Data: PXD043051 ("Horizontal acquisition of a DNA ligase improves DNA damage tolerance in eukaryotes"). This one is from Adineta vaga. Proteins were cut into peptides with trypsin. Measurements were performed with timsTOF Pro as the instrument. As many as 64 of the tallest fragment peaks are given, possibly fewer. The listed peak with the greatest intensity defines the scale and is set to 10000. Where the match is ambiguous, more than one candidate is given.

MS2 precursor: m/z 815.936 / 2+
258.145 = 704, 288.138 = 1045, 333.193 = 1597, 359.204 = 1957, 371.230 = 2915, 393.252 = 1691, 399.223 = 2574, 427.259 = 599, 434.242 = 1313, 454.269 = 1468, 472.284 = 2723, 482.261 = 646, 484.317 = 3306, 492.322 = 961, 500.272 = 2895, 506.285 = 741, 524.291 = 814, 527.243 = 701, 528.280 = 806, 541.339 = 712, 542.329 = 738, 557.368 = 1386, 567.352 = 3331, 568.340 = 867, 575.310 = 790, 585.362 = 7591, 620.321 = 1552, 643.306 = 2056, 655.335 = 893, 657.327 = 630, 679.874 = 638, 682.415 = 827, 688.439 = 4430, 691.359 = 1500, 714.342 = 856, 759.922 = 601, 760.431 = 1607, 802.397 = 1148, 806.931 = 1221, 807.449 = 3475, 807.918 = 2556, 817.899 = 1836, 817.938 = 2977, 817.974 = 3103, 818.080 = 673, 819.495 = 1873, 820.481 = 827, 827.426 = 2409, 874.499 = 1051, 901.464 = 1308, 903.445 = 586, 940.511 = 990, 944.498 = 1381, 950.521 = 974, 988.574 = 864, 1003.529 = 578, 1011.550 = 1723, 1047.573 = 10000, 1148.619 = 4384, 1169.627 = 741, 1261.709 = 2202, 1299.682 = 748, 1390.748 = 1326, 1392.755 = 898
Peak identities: 333.19 [y2], 434.24 [y3], 620.32 [y4], 691.36 [y5], 988.57 [y8], 528.28 [b4], 643.31 [b5], 714.34 [b6], 827.43 [b7], 940.51 [b8], 1011.55 [b9], 806.93 [parent-H2O^2+]
Top candidate: LREEDALIAWTWK
Match probability: 0.99
Mods: none | Chemical formula: C76H115N19O21 | Calculated mass: 1629.8515 Da | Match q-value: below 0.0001 | Residues whose order the peaks leave open: L1-E4, W12-K13
Apparently also in the isolation window: LKELTPMMPVVFVK (2+), giving 371.23 [b3], 393.25 [y3], 484.32 [b4], 492.32 [y4], 585.36 [b5], 682.42 [b6], 688.44 [y6], 944.50 [b8], 950.52 [y8], 1047.57 [y9], 1148.62 [y10], 1261.71 [y11], 1390.75 [y12]